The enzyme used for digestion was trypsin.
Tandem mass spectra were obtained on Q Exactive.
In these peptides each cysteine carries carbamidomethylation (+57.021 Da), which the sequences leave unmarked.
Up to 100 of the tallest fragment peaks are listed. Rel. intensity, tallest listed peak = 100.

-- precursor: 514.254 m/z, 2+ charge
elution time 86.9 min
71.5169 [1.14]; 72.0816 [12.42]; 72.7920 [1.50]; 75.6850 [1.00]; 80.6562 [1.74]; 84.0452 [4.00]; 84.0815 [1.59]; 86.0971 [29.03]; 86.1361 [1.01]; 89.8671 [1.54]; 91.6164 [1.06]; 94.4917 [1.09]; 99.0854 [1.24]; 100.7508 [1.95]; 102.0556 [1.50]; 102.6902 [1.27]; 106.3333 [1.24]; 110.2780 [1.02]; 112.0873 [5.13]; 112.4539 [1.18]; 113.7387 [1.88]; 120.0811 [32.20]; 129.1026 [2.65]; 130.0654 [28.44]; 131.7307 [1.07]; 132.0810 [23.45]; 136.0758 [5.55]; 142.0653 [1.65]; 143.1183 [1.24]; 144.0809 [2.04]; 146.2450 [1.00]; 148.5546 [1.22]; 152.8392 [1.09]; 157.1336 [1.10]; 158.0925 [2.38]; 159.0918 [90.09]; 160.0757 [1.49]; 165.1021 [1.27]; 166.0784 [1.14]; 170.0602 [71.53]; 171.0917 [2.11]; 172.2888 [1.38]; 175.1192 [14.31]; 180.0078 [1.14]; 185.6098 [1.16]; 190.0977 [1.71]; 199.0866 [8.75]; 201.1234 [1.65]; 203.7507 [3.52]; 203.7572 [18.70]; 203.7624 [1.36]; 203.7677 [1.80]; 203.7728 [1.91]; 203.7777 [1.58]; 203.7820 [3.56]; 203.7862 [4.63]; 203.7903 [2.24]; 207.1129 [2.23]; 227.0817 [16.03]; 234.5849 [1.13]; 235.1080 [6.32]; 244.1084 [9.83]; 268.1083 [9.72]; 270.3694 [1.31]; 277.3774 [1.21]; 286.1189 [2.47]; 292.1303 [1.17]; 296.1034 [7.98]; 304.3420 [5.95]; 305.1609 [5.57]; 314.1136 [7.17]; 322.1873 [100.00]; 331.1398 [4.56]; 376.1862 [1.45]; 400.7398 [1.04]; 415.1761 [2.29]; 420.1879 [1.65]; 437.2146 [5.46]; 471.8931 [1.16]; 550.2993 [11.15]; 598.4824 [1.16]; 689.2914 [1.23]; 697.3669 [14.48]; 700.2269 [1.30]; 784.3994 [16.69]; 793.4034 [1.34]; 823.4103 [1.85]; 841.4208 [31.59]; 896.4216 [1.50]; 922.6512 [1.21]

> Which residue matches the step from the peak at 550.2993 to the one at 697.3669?
That is a gap of 147.0676, so it matches phenylalanine (F) (residue mass 147.0684).

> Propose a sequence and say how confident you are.
WGSFLDFR (prob. 99%)

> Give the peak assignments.
322.19 y2, 159.09 W immonium, 120.08 F immonium, 841.42 y7, 86.10 L/I immonium, 784.40 y6, 697.37 y5, 175.12 y1, 550.30 y4, 244.11 b2, 235.11 internal SF, 305.16 y2-NH3, 437.21 y3, 112.09 R-NH3 immonium, 331.14 b3, 158.09 y1-NH3, 207.11 internal SF-CO, 823.41 y7-H2O, 420.19 y3-NH3, 376.19 internal FLD, 292.13 internal GSF

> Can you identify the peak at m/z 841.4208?
The signal at m/z 841.4208 is annotated y7: the last 7 residues (GSFLDFR), charge 1+.